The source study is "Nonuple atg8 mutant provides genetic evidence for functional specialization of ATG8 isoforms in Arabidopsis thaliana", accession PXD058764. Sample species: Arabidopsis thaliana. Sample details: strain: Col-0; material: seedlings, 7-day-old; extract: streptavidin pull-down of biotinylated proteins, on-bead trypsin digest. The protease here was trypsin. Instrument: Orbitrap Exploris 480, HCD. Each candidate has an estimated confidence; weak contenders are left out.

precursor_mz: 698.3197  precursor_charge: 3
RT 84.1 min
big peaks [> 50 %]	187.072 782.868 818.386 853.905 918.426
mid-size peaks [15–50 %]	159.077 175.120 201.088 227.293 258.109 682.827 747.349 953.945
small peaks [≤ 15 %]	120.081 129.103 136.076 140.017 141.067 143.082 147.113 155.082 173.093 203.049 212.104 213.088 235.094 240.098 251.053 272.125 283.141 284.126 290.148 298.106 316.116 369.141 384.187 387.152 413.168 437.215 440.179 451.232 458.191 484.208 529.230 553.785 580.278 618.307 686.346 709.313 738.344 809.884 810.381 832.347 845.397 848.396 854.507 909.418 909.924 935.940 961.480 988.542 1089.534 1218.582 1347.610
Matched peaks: 120.081 is immonium F, 143.082 is int AA, 159.077 is a2, 173.093 is int AE-CO, 175.120 is y1, 187.072 is b2, 201.088 is int AE, 240.098 is b3-H2O, 258.109 is b3, 272.125 is int AAE, 369.141 is b4-H2O, 387.152 is b4, 440.179 is b5-H2O, 451.232 is y3, 458.191 is b5, 529.230 is b6, 553.785 is y8++, 580.278 is y4, 618.307 is y9++, 682.827 is y10++, 709.313 is y5, 738.344 is y11-H2O++, 747.349 is y11++, 782.868 is y12++, 818.386 is y13++, 845.397 is y14-NH3++, 848.396 is y6-NH3, 853.905 is y14++, 909.418 is y15-H2O++, 909.924 is y15-H2O++ M+1, 918.426 is y15++, 953.945 is y16++, 961.480 is y7-NH3, 1089.534 is y8-NH3, 1218.582 is y9-NH3, 1347.610 is y10-NH3
Candidate: DAAEAAAEEEQLREEFER (almost certain)
Molecular formula: C86H133N25O36
Calculated monoisotopic mass: 2091.9345 Da
Precursor error: +1.3 ppm
Explained intensity: 84%
Backbone bonds with an ion: 13 of 17
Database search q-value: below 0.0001
Measured neutral mass: 2091.937 Da